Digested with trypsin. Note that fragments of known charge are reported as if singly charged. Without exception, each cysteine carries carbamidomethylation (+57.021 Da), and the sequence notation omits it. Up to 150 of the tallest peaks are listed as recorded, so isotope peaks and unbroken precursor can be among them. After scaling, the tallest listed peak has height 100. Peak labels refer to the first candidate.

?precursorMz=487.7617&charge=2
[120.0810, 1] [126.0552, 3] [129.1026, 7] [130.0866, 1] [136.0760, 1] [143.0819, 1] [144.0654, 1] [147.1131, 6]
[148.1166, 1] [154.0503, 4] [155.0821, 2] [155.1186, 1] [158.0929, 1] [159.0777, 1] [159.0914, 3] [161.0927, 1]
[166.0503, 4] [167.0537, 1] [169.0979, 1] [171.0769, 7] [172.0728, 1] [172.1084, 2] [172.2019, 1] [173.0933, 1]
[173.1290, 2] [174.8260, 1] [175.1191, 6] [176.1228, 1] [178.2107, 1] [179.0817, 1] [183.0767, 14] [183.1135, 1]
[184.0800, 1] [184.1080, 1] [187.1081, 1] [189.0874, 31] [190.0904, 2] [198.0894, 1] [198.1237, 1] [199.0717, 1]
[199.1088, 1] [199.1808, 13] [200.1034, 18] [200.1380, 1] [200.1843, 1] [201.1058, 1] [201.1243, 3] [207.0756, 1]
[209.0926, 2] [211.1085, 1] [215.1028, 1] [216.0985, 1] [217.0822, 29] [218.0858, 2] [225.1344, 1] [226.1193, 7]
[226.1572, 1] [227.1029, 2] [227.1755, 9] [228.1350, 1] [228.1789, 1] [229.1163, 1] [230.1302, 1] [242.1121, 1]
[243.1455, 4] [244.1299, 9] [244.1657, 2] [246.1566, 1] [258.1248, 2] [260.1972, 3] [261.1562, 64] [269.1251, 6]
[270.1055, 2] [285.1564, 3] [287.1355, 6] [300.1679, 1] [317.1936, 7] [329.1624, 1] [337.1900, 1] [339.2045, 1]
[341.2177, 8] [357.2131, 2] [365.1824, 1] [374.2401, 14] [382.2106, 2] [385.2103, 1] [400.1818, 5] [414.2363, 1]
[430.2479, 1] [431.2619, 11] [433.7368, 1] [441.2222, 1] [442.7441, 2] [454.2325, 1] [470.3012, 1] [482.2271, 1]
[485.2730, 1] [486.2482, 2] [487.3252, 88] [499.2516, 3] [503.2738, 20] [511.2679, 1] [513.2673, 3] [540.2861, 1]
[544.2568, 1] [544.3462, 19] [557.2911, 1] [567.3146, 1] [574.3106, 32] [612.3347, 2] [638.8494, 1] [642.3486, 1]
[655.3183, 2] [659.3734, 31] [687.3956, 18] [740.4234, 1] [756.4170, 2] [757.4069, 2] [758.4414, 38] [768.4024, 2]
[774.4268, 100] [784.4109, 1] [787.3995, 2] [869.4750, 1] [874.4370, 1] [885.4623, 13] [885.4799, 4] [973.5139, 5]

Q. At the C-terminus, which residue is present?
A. K (lysine).

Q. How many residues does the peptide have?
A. 9 amino acid residues.

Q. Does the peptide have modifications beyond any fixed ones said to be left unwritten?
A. Nope.

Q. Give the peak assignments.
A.
- y1, 147.1131
- y2, 260.1972
- y3, 374.2401
- y4, 431.2619
- y5, 544.3462
- y6, 659.3734
- y7, 758.4414
- b2, 217.0822
- b5, 544.2568
- y1-H2O, 129.1026
- y1-NH3, 130.0866
- y3-NH3, 357.2131
- y4-NH3, 414.2363
- y6-NH3, 642.3486
- y8-H2O, 869.4750
- b2-H2O, 199.0717
- a2, 189.0874
- internal-LGN, 285.1564
- internal-VDLG, 385.2103
- internal-DLGN, 400.1818
- y1 iso1, 148.1166
- a2 iso1, 190.0904
- b2 iso1, 218.0858

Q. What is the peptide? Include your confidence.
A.
- SEVDLGNIK (very strong)

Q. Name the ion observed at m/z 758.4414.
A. The identity of the m/z 758.4414 peak is y7: the last 7 residues (VDLGNIK), charge 1+.